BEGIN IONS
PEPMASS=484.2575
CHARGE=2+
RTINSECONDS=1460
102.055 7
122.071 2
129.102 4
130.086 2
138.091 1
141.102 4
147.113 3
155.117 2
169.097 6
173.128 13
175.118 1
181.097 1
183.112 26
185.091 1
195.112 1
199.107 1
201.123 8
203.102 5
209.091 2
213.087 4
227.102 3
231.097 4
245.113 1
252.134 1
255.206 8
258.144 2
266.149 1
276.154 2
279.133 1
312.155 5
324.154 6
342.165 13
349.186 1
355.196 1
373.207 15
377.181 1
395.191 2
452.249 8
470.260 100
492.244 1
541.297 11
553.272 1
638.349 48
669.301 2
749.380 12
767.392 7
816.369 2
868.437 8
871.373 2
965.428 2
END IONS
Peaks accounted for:
y1 +K	147.113
y2 +E	276.154
y3 +P	373.207
y4 +P	470.260
y5 +A	541.297
y6 +P	638.349
y7 +E	767.392
y8 +T	868.437
b2 +VT	201.123
y1-H2O	129.102
y1-NH3	130.086
y2-H2O	258.144
y3-H2O	355.196
y4-H2O	452.249
y7-H2O	749.380
b2-H2O	183.112
b3-H2O	312.155
a2	173.128
int(PA-CO)	141.102
int(PA)	169.097
int(PP)	195.112
int(EP-CO)	199.107
int(TE-CO)	203.102
int(EP-H2O)	209.091
int(TE-H2O)	213.087
int(EP)	227.102
int(TE)	231.097
int(PAP)	266.149
int(PPE)	324.154
int(EPAP)	395.191
int(PAPPE)	492.244
imm. E	102.055
Matches:
1) VTEPAPPEK (prob. 99%)
Mods: none
Molecular formula: C43H70N10O15
Calculated monoisotopic mass: 966.5022 Da
Precursor error: -1.8 ppm
Protein: Myosin-binding protein C, cardiac-type (Mybpc3, O70468)
Location: 94-102
Residues whose order the peaks leave open: none

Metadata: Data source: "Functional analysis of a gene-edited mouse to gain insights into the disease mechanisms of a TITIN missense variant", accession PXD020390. Taxonomy: Mus musculus. Heart proteins fractionated into myofilament and cytoplasmic fractions; digestion on S-Trap 96-well plates following the manufacturer's protocol; LC-MS/MS on a Q Exactive. Cleavage enzyme: trypsin. Recorded on Q Exactive.